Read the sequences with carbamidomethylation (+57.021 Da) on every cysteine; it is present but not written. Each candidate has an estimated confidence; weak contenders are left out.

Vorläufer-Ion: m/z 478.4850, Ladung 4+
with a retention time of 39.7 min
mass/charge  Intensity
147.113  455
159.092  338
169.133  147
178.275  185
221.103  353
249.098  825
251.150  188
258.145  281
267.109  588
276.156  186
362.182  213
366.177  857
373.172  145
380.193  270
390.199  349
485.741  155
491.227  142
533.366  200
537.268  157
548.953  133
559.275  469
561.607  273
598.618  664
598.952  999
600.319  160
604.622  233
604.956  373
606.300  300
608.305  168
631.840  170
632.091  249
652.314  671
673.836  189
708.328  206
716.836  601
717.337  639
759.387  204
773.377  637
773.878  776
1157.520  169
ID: VEHIEWFRNYFNEK
Reliability: 99%
Modified residues: none
Elemental formula: C90H123N23O24
Share of listed intensity explained: 72%
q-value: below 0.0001
Precursor neutral mass: 1909.911 Da
Matched peaks: y1 at 147.113, imm(W) at 159.092, EH-H2O internal at 249.098, HI internal at 251.150, y2-H2O at 258.145, EH internal at 267.109, y2 at 276.156, EHI-H2O internal at 362.182, b3 at 366.177, y3-NH3 at 373.172, EHI internal at 380.193, y3 at 390.199, y7^2 at 485.741, y4 at 537.268, y8^2 at 559.275, y12^3 at 561.607, y13^3 at 604.622, y13^3 M+1 at 604.956, b9^2 at 606.300, b5 at 608.305, y9^2 at 652.314, y10-NH3^2 at 708.328, y10^2 at 716.836, y10^2 M+1 at 717.337, y11^2 at 773.377, y11^2 M+1 at 773.878

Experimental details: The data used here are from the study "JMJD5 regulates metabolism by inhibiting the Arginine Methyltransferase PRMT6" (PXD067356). Species listed for the study: Homo sapiens and Mus musculus. Conditions of this sample: genotype: JMJD5 catalytically dead mutant. Proteins were digested with trypsin. Mass spectrometer: Orbitrap Fusion Lumos. Fragmentation method: HCD.